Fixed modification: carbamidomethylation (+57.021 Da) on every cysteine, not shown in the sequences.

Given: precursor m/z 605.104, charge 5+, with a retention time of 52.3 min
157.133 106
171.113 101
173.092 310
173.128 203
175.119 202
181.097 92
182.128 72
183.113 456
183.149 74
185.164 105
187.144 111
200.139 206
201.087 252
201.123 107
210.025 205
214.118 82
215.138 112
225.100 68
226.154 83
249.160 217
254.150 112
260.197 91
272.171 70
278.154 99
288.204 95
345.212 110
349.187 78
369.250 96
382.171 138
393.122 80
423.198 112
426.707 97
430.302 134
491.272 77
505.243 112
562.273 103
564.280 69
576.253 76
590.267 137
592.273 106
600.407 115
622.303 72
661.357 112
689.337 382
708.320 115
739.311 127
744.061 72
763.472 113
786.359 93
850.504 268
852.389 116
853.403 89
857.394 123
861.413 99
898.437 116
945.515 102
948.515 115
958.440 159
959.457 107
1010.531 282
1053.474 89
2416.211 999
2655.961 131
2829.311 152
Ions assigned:
mz,ion
183.113,b2-H2O
689.337,b6
173.128,a2
958.440,y9
590.267,b5
857.394,y8
852.389,b7
708.320,y13++
505.243,y4
345.212,y3
201.123,b2
592.273,y5
562.273,a5
426.707,b7++
786.359,y7
Hits:
1. LSDHHVYLEGTLLKPNM(+15.99)VTAGHSCPTK 0.90
PTMs: oxidation on M17 | Chemical formula: C131H209N37O41S2 | Intensity explained: 26% | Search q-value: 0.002 | Precursor neutral mass: 3020.484 Da | Peptide ends: one end was not made by the enzyme

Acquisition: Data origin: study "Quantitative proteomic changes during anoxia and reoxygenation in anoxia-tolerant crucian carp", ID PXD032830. Sample conditions: organism: Carassius carassius. The peptides come from proteins digested with trypsin. The data come from Q Exactive.